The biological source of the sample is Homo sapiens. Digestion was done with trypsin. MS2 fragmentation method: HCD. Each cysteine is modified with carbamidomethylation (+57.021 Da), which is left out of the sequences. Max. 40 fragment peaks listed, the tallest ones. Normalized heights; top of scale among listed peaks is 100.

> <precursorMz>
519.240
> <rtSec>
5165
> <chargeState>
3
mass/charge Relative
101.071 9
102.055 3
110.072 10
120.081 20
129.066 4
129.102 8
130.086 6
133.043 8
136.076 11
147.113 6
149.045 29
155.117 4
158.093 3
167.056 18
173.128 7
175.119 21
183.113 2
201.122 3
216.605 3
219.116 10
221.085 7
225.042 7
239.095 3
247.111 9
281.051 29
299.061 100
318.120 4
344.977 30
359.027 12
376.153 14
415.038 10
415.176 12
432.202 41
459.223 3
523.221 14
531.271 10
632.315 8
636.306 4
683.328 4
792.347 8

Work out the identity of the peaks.
* 175.119 = y1
* 432.202 = y3
* 216.605 = y3²⁺
* 531.271 = y4
* 632.315 = y5
* 792.347 = y6
* 247.111 = b2
* 376.153 = b3
* 523.221 = b4
* 636.306 = b5
* 158.093 = y1-NH3
* 318.120 = y2-NH3
* 415.176 = y3-NH3
* 183.113 = b2-CH4SO
* 459.223 = b4-CH4SO
* 219.116 = a2
* 101.071 = immonium Q
* 102.055 = immonium E
* 120.081 = immonium F
* 133.043 = immonium C(cam)

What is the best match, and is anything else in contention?
M[Oxidation]VEFLQCTVPCR, 99%

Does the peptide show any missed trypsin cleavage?
There are none.